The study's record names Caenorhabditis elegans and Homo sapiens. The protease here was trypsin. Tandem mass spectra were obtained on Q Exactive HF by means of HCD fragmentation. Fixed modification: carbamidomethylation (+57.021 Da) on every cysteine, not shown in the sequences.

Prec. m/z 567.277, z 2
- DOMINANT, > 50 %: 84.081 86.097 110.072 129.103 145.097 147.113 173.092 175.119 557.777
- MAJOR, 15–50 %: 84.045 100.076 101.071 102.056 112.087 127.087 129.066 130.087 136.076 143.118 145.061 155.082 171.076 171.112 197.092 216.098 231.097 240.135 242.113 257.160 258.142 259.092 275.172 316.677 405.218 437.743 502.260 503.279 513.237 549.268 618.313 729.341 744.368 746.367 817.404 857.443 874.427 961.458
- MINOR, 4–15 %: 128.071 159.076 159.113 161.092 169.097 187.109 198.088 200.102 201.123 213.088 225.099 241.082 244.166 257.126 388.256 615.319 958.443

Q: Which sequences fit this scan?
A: ATSGAQDDLQK [99%]

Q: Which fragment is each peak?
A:
84.045: imm. Q-NH3
84.081: imm. K-NH3
86.097: imm. L/I
101.071: imm. Q
129.103: y1-H2O
130.087: y1-NH3
145.097: a2
147.113: y1
155.082: b2-H2O
173.092: b2
198.088: internal SGA-H2O
216.098: internal SGA
242.113: b3-H2O
257.126: internal GAQ
257.160: y2-H2O
258.142: y2-NH3
275.172: y2
388.256: y3
503.279: y4
618.313: y5
729.341: y6-NH3
746.367: y6
817.404: y7
874.427: y8
961.458: y9

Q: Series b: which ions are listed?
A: b2.

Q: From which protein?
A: AAA+ ATPase domain-containing protein (ppgn-1, G5EDB6, Caenorhabditis elegans), residues 624 to 634.

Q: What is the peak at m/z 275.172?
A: m/z 275.172: y2, the last 2 residues (QK), charge 1+.

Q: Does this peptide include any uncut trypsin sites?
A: None were missed.